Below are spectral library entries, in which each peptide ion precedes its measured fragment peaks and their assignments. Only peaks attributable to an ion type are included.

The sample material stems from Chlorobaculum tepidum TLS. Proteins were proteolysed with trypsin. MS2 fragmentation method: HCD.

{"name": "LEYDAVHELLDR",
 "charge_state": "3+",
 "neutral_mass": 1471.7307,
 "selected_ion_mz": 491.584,
 "masses": [215.139, 243.134, 249.098, 251.103, 267.109, 279.098, 350.135, 391.712, 403.230, 441.245, 476.765, 516.314, 534.277, 615.809, 627.348, 645.356, 782.415, 881.483, 952.520, 1067.544],
 "heights": [69, 26, 9, 6, 12, 31, 32, 52, 8, 9, 16, 28, 15, 25, 10, 46, 100, 21, 14, 15],
 "label": ["a2+", "b2+", "int(HE-H2O)", "int(YD-CO)", "int(HE)", "int(YD)", "int(YDA)", "y6++", "y3+", "y7++", "y8++", "y4+", "y9++", "y10++", "y5-H2O+", "y5+", "y6+", "y7+", "y8+", "y9+"]}
Confidence: very strong

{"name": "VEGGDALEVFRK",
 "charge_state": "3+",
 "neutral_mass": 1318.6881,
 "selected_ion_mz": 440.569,
 "masses": [185.128, 187.071, 201.123, 215.139, 229.118, 230.077, 243.134, 244.093, 301.114, 303.214, 330.696, 431.761, 450.282, 532.287, 546.294, 549.351, 660.383, 661.371, 678.393, 791.476, 862.512, 977.540],
 "heights": [7, 11, 56, 7, 20, 39, 6, 9, 20, 9, 7, 6, 31, 10, 6, 49, 14, 9, 100, 48, 18, 7],
 "label": ["int(AL)", "int(EG)", "a2+", "int(LE-CO)", "b2+", "int(GGD)", "int(LE)", "int(EGG)", "int(GGDA)", "y2+", "y5-H2O++", "y7++", "y3+", "int(EVFR)", "y10++", "y4+", "y5-H2O+", "y5-NH3+", "y5+", "y6+", "y7+", "y8+"]}
Confidence: very strong

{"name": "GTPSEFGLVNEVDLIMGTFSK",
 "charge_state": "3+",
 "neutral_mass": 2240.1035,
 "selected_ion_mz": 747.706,
 "masses": [185.092, 201.123, 216.097, 226.082, 229.119, 234.145, 244.093, 296.124, 314.134, 342.203, 343.161, 381.213, 458.187, 482.261, 521.274, 539.283, 631.310, 652.313, 658.280, 670.323, 771.368, 783.407, 896.493, 1011.516, 1110.585, 1345.628, 1353.673],
 "heights": [15, 14, 10, 15, 10, 32, 27, 10, 20, 12, 15, 24, 14, 21, 10, 82, 25, 11, 10, 100, 16, 54, 28, 87, 20, 10, 11],
 "label": ["int(PS)", "int(EV-CO)", "int(NE-CO)", "int(NE-H2O)", "int(EV)", "y2+", "int(NE)", "int(PSE-H2O)", "int(PSE)", "int(DLI)", "b4+", "y3+", "int(NEVD)", "y4+", "y5-H2O+", "y5+", "int(PSEFGL)", "y6-H2O+", "b7-H2O+", "y6+", "b8-H2O+", "y7+", "y8+", "y9+", "y10+", "b13+", "y12+"]}
Confidence: very strong